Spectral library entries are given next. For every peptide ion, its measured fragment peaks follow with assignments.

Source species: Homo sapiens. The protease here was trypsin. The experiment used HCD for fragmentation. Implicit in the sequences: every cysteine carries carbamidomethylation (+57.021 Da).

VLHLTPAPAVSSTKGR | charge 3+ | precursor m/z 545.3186
101.071 53
102.055 139
110.071 520 Imm-H
115.087 40
120.081 281
129.066 128
129.102 359
130.050 41
136.075 252
137.117 126
141.066 60
141.102 211 internal PA-CO
143.118 74 internal AV-CO
147.113 42
155.127 63
158.092 81 y1-NH3
169.061 325
169.097 367 internal PA
171.113 64 internal AV
175.119 349 y1
185.127 43
185.165 173 a2
186.087 999
187.144 150 internal LT-CO
199.108 76 internal TP
201.123 104
213.161 40 b2
215.139 114 internal LT
223.156 122 internal LH-CO
232.140 87 y2
240.134 80 internal APA
251.150 278 internal LH
270.144 66 internal TPA
274.661 78 y5++
285.155 285
287.136 43
290.163 62
318.177 88 y6++
350.218 498 b3
352.196 88 internal HLT
360.236 82 y3
367.713 77 y7++
451.757 352 y9++
461.284 118 y4
463.304 127 b4
475.222 218
520.282 129
548.314 240 y5
564.351 262 b5
586.318 71 y12++
588.309 188
618.332 94
635.347 985 y6
688.378 88
689.357 629
732.440 356 b7
734.416 489 y7
802.440 470
805.453 315 y8
900.540 118
901.514 300
902.506 617 y9
973.542 43 y10
1070.590 119 y11
Confidence: very strong

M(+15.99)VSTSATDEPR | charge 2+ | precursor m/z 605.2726
101.071 105
110.072 324
111.056 52
111.619 56
112.087 62 Imm-R-NH3
118.286 53
120.082 58
127.087 74
129.066 55
129.102 465
129.551 55
130.033 90
130.086 117
136.076 72
147.113 288
155.118 234
159.091 482
161.092 135
171.077 69
175.119 420 y1
183.114 118 b2-CH4SO
189.088 124
198.127 61
201.121 81
202.083 236
215.140 83
219.116 999 a2
228.172 68
247.111 257 b2
253.469 60
272.172 301 y2
288.203 65
316.129 213 b3-H2O
334.144 100 b3
371.132 96
387.166 119
388.162 129
421.477 56
456.314 67
483.198 63
500.177 114
512.782 72
530.331 195
548.276 84
555.310 80
555.802 88
579.330 68
583.323 382
583.578 92
587.305 85
590.321 277
594.334 317
594.583 82
595.779 81
599.003 63
617.289 102 y5
644.398 210
688.324 129 y6
775.357 117 y7
832.479 94
846.387 125
876.400 273 y8
963.433 706 y9
1109.824 62
Confidence: very strong

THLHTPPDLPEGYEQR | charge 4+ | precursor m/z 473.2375
136.076 58 Imm-Y
175.119 13 y1
193.098 12
199.109 10
227.104 11
239.115 34 b2
241.988 12
284.126 25 internal PEG
303.179 49 y2
310.141 21 internal PPD
322.172 12
370.998 33
376.004 26
432.221 47 y3
441.220 11 b8-H2O++
446.948 32
450.223 86 b8++
455.959 27
464.959 999
465.955 119
474.953 20
487.972 10
497.760 13 b9-H2O++
506.766 65 b9++
572.296 12 b5-H2O
590.305 32 b5
595.288 12 y4
652.308 91 y5
763.341 30 y6-H2O
781.345 23 y6
899.438 45 b8
900.430 23
1012.526 21 b9
Confidence: very strong